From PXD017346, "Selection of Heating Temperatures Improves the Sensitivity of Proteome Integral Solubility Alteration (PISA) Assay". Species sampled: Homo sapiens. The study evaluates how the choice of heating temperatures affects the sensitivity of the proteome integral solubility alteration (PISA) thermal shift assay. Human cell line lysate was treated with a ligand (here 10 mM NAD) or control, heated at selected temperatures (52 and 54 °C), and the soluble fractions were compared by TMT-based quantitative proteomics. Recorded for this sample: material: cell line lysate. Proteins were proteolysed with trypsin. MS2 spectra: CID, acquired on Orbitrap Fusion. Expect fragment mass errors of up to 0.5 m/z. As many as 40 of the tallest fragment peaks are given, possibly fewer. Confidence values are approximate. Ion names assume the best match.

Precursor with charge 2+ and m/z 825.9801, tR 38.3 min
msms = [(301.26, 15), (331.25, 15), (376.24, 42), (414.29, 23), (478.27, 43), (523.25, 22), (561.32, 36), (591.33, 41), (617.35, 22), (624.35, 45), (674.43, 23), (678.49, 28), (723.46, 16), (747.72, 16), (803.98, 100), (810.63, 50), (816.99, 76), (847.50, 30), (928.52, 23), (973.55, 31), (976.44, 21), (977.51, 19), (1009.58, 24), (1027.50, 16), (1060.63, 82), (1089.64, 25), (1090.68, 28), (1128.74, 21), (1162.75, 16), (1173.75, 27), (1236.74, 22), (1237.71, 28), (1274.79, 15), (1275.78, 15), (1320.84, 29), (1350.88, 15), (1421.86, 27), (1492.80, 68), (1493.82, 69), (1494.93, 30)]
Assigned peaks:
y1 +K[TMT6plex]	376.24
y2 +F	523.25
y3 +T	624.35
y4 +V	723.46
y5 +S	810.63
y6 +Y	973.55
y7 +S	1060.63
y8 +I	1173.75
y9 +F	1320.84
b1 +[TMT6plex]-T	331.25
b2 +F	478.27
b3 +I	591.33
b4 +S	678.49
b6 +YS	928.52
b7 +V	1027.50
b8 +T	1128.74
b7-H2O	1009.58
prec-H2O++	816.99
Candidate peptides:
1. [TMT6plex]-TFISYSVTFK[TMT6plex], very high, 99%
Chemical formula: C74[13C]8H125N13[15N]2O20; Calculated mass: 1649.9434 Da; Mass error: +1.3 ppm; Cleavages seen: 9 of 9; Observed mass: 1649.946 Da; Residues the ladder does not order: none